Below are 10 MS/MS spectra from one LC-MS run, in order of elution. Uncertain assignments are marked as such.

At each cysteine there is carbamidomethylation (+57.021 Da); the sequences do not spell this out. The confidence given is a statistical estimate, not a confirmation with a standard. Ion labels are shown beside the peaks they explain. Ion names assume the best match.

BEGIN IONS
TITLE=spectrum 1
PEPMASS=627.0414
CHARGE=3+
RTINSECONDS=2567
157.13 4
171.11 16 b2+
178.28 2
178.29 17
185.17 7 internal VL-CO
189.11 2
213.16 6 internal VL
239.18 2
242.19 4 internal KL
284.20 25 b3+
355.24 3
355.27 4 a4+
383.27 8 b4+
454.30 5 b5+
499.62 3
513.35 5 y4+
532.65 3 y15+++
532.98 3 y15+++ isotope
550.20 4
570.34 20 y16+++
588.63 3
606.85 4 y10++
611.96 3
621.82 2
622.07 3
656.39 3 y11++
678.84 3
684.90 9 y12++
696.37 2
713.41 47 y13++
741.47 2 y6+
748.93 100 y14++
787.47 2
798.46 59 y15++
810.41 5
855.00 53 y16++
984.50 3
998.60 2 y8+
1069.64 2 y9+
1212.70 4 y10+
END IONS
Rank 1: AVLVAGGVE[Methyl]AEKLDKLPR
Estimated probability: 90%

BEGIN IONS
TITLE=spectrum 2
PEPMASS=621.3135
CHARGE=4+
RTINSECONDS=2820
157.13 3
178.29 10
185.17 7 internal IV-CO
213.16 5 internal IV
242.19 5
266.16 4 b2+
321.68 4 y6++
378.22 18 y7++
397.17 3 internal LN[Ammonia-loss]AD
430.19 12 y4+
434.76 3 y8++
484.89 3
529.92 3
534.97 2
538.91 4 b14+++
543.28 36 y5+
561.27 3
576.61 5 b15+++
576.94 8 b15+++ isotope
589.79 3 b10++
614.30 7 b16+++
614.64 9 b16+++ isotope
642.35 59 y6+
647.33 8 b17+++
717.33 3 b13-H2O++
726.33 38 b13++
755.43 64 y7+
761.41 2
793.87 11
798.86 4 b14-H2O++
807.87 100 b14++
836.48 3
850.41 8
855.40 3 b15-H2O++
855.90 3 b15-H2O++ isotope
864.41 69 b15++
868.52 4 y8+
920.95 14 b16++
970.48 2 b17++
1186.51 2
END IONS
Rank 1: HKAEYTPHVDTGDYIIVLN[Ammonia-loss]ADK
Estimated probability: 35%

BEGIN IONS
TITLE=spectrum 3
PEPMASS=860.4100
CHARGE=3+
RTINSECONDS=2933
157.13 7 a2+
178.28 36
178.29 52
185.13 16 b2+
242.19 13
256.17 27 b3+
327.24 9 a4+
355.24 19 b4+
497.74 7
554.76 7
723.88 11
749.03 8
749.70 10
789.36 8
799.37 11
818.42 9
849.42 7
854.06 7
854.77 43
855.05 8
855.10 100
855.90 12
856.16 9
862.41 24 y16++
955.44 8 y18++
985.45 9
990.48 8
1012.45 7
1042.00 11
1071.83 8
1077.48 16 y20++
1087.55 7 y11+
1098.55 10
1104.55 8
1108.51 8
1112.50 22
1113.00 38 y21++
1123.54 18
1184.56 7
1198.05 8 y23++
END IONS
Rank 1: IAAVAEDGEP[Oxidation]CVTYIGADGAGHYVK
Estimated probability: 30%
Competing matches: IAAVAEDGEPCVTYIGADGAGH[Oxidation]YVK (5%)
Localization is not certain.

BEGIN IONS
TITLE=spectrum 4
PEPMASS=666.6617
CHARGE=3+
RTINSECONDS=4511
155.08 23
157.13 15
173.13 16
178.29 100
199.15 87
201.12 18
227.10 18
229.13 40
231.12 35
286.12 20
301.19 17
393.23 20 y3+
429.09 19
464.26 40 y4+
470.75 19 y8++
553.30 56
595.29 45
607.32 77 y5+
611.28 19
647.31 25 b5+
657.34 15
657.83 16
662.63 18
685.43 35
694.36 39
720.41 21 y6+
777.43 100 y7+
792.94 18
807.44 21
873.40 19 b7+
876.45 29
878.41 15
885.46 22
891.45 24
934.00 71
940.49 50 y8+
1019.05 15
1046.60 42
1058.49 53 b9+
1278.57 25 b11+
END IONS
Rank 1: FIE[Methyl]QDPEGQYGLE[Methyl]AAFR
Estimated probability: 60%
Competing matches: FIEQD[Methyl]PEGQYGLE[Methyl]AAFR (25%)
Localization is not certain.

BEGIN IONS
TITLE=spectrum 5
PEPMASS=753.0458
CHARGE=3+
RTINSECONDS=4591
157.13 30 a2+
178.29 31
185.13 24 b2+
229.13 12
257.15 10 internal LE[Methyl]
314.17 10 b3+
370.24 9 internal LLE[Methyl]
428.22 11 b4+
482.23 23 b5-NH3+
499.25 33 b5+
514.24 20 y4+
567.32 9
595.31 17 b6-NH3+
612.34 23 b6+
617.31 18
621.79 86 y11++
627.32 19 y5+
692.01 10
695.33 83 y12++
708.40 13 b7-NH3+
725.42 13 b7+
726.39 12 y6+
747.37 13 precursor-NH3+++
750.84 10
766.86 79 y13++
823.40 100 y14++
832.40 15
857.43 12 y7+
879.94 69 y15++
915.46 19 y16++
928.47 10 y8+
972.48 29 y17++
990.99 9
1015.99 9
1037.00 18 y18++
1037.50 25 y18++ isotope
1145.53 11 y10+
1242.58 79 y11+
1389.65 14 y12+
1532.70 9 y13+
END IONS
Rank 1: ALENALLE[Methyl]FPGCAMVISHDR
Estimated probability: 90%

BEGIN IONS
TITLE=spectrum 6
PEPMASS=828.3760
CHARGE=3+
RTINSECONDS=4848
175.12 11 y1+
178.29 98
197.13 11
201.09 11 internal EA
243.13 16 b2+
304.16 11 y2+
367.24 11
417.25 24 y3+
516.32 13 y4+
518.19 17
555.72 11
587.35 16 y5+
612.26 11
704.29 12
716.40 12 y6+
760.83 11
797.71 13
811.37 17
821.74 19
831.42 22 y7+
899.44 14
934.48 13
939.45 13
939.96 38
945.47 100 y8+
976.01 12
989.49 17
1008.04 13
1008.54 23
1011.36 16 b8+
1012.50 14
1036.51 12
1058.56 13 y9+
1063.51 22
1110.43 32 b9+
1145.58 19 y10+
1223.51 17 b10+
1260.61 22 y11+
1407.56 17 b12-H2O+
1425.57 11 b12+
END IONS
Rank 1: ELAGW[Dioxidation]M[Oxidation]CDVLDSINDEAVIER
Estimated probability: 85%

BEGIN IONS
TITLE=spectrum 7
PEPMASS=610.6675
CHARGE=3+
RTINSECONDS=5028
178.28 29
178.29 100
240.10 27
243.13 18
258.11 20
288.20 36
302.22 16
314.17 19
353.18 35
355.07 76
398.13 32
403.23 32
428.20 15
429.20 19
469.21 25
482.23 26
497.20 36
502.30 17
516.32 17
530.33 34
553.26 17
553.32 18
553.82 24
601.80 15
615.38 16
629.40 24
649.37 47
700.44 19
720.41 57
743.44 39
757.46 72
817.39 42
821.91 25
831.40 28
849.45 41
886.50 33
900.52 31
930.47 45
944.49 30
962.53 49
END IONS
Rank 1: no reliable match

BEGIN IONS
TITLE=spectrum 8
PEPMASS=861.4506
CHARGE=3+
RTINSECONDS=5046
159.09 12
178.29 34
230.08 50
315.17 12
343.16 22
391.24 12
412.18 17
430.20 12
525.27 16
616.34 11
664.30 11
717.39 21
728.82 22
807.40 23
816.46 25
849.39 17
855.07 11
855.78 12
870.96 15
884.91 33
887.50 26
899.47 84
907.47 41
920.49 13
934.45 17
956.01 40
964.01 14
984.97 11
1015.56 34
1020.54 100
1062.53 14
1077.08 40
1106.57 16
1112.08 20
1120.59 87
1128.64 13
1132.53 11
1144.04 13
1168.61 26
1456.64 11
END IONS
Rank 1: none found

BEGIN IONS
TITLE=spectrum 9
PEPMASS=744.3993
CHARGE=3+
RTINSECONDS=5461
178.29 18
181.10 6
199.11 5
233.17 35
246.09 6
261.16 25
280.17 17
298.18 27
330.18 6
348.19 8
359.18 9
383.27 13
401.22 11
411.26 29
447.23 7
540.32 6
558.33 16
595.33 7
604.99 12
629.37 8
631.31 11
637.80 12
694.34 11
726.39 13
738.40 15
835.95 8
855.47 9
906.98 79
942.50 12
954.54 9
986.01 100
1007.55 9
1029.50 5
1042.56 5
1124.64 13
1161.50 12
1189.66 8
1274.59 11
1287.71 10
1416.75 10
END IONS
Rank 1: unassigned

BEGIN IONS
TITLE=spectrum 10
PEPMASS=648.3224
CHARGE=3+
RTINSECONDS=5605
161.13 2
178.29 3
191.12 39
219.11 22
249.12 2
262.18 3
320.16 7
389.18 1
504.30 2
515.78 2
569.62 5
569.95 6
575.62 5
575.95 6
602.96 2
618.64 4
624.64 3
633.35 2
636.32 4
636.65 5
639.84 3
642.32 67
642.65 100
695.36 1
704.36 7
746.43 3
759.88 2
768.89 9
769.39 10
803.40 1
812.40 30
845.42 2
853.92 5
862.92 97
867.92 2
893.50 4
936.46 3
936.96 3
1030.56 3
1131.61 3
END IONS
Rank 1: no reliable match

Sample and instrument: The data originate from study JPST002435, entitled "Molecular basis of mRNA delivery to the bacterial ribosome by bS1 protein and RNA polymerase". The biological source of the sample is Escherichia coli. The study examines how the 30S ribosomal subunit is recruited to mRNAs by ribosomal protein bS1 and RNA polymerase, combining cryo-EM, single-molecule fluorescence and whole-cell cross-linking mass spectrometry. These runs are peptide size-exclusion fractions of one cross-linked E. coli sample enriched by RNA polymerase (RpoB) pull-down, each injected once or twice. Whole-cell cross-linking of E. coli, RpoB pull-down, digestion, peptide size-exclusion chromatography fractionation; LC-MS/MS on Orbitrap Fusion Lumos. The proteins had been digested by trypsin. Peptides were fragmented with HCD and the spectra were recorded on Orbitrap Fusion Lumos.